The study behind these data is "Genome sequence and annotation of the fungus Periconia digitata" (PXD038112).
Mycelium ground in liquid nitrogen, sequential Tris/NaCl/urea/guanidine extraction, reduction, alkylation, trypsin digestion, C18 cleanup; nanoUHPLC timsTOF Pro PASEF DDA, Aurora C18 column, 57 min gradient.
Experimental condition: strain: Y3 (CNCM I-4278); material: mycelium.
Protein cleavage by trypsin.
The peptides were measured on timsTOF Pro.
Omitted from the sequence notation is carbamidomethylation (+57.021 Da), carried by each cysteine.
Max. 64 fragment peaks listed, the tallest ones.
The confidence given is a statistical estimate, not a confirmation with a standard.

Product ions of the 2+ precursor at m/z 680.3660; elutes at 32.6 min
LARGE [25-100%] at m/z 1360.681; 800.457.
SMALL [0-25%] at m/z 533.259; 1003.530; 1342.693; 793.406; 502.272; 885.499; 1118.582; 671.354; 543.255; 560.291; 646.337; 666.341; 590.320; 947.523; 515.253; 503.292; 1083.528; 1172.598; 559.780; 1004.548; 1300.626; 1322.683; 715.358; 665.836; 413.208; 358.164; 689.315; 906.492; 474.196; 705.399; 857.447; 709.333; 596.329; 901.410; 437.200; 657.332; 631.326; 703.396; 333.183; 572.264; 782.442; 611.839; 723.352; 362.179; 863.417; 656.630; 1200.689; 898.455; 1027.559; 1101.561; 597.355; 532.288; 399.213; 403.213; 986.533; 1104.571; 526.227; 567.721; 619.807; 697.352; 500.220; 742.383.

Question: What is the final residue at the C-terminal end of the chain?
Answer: The residue is arginine (R).

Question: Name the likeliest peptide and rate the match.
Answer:
1) GIANGFPLSGIASR: high

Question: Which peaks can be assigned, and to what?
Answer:
333.183: y3 +ASR
503.292: y5 +GI
590.320: y6 +S
703.396: y7 +L
800.457: y8 +P
947.523: y9 +F
1004.548: y10 +G
1118.582: y11 +N
413.208: b5
560.291: b6 +F
657.332: b7 +P
857.447: b9 +LS
1027.559: b11 +GI
782.442: y8-H2O
986.533: y10-H2O
1101.561: y11-NH3
1172.598: y12-NH3
543.255: b6-NH3
532.288: a6
671.354: precursor-H2O++
Apparently also in the isolation window: EIDPIFIPSSDK (2+), giving y6 646.337, b6 715.358, y7 793.406, y8 906.492